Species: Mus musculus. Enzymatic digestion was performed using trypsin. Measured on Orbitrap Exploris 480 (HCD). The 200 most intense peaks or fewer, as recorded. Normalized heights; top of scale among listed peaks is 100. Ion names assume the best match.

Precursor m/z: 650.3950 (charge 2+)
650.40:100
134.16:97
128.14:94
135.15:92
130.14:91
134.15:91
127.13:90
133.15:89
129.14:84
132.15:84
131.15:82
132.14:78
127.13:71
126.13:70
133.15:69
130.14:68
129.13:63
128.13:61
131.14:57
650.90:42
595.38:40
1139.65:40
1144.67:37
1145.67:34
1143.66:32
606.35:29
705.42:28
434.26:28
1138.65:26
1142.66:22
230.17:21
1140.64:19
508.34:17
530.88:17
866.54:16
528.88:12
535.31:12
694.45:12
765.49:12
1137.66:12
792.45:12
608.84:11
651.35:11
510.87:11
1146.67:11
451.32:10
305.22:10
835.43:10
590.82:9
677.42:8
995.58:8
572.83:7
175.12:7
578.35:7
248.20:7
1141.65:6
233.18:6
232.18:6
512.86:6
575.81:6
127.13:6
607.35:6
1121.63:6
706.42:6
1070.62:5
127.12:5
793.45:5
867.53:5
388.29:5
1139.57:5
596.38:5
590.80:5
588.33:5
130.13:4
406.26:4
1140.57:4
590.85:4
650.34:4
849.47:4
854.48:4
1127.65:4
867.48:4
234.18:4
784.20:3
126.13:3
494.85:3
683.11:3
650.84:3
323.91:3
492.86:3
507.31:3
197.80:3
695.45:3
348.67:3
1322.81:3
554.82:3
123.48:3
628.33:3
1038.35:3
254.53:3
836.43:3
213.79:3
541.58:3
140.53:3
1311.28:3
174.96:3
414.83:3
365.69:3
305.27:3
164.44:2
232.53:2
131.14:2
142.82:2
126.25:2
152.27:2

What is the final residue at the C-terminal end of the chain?
Lysine, symbol K.

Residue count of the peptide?
The peptide has 7 residues.

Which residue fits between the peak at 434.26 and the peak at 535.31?
With a residue mass of 101.05, threonine (T) matches the gap of 101.05.

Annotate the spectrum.
- 451.32: y1
- 508.34: y2
- 595.38: y3
- 694.45: y4
- 765.49: y5
- 866.54: y6
- 434.26: b1
- 535.31: b2
- 606.35: b3
- 705.42: b4
- 792.45: b5
- 849.47: b6
- 677.42: y4-NH3
- 588.33: b3-H2O
- 406.26: a1
- 507.31: a2
- 578.35: a3
- 650.40: prec^2
- 305.22: tag ion
- 126.13: reporter
- 126.13: reporter
- 127.12: reporter
- 127.13: reporter
- 127.13: reporter
- 127.13: reporter
- 128.13: reporter
- 128.14: reporter
- 129.13: reporter
- 129.14: reporter
- 130.13: reporter
- 130.14: reporter
- 130.14: reporter
- 131.14: reporter
- 131.14: reporter
- 131.15: reporter
- 132.14: reporter
- 132.15: reporter
- 133.15: reporter
- 133.15: reporter
- 134.15: reporter
- 134.16: reporter
- 135.15: reporter
- 596.38: y3 iso1
- 607.35: b3 iso1
- 650.90: prec^2 iso1
- 695.45: y4 iso1
- 706.42: b4 iso1
- 793.45: b5 iso1
- 867.53: y6 iso1

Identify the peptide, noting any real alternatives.
#1 [TMTpro]-ETAVSGK[TMTpro] (0.99)

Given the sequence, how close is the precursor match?
Against the calculated m/z of 650.3918, the error is +4.9 ppm.

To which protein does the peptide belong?
F-box only protein 38 (Fbxo38, Q8BMI0), residues 638 to 644.